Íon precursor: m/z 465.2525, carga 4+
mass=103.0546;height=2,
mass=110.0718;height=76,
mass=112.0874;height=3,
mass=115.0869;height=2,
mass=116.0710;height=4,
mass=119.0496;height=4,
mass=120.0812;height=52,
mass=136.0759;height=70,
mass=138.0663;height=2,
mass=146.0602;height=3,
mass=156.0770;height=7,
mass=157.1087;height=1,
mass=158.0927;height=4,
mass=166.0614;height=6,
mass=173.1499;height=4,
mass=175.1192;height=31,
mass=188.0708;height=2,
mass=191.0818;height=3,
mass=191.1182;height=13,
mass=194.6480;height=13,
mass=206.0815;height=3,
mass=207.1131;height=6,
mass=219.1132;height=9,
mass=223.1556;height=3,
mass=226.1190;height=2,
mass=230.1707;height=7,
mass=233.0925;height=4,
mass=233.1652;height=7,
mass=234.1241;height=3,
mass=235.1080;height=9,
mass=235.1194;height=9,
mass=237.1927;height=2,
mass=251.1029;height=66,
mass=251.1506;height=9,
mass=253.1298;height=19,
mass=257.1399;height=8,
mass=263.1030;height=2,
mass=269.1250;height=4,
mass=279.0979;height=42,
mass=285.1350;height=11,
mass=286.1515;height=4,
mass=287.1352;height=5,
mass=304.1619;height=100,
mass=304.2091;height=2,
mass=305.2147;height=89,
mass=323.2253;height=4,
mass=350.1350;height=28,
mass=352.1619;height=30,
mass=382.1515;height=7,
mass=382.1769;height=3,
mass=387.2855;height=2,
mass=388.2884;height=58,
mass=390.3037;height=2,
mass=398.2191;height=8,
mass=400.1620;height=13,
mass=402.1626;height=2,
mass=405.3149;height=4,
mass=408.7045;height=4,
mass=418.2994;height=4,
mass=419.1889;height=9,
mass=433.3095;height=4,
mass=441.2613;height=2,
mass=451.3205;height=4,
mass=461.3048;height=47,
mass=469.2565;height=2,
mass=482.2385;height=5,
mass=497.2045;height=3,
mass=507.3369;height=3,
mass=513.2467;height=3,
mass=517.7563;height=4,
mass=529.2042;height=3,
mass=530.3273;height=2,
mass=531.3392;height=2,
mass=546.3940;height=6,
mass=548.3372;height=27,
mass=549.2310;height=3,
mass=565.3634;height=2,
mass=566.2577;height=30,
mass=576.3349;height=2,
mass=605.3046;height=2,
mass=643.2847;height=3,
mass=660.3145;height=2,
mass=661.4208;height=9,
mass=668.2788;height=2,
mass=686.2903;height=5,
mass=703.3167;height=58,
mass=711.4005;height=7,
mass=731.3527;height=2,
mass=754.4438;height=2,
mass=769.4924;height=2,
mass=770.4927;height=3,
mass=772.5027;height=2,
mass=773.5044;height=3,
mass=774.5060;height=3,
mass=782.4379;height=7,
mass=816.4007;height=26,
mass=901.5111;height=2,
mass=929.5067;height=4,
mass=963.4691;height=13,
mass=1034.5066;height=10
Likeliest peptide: LK[+304.2071]DYAFIHFDER
Confidence in the match: 99%
Mods: a TMTpro tag on K2; Chemical formula: C81[13C]7H129N19[15N]2O23; Calculated mass: 1856.9746 Da; Share of listed intensity explained: 76%; Bonds covered: 10 of 11; Measured neutral mass: 1856.981 Da; Residues whose order the peaks leave open: L1-K2
Ions assigned: immonium H at 110.07, immonium R-NH3 at 112.09, immonium F at 120.08, immonium Y at 136.08, y1-H2O at 157.11, y1-NH3 at 158.09, y1 at 175.12, internal-AF-CO at 191.12, internal-AF at 219.11, internal-IH-CO at 223.16, y5³⁺ at 235.11, internal-DY-CO at 251.10, internal-IH at 251.15, internal-HF-CO at 257.14, internal-FD at 263.10, internal-DY at 279.10, internal-HF at 285.14, y2-H2O at 286.15, y2-NH3 at 287.14, y2 at 304.16, intact tag at 305.21, internal-DYA at 350.14, y5²⁺ at 352.16, internal-YAF at 382.18, internal-FIH at 398.22, internal-HFD at 400.16, y3-NH3 at 402.16, y6²⁺ at 408.70, y3 at 419.19, internal-AFIH at 469.26, y7²⁺ at 482.24, internal-DYAF at 497.20, internal-IHFD at 513.25, y8²⁺ at 517.76, internal-HFDE at 529.20, b2 at 546.39, internal-K[+304.2071]D at 548.34, y4-NH3 at 549.23, y4 at 566.26, b3 at 661.42, y5-NH3 at 686.29, y5 at 703.32, b9-H2O²⁺ at 711.40, internal-K[+304.2071]DYA at 782.44, y6 at 816.40, y7 at 963.47, y8 at 1034.51

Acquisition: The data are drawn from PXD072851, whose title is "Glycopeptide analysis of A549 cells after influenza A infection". The sample: organism: Homo sapiens; influenza A virus; strain: A549; material: cells; fraction: F13. Digested with trypsin. Fragmented by HCD.